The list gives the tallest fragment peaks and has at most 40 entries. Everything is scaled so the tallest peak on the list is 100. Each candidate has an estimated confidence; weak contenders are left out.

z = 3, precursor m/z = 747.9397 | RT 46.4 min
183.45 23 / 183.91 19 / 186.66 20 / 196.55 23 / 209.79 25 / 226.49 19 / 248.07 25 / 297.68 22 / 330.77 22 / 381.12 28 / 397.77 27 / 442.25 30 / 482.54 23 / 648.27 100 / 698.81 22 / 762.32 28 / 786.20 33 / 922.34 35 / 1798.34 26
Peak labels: y5+ (648.27); y6+ (762.32); y7+ (922.34); b3+ (381.12)
Top candidate: C(cam)GYGTDSGFSC(cam)QC(cam)NPSC(cam)ER
How sure: 0.60
Measured neutral mass: 2240.797 Da

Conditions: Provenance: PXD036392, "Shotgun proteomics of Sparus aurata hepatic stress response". The sample was taken from Sparus aurata. Experimental condition: material: liver; trial: net handling; time: 45 days. Proteins were cut into peptides with trypsin. Spectrometer: Q Exactive.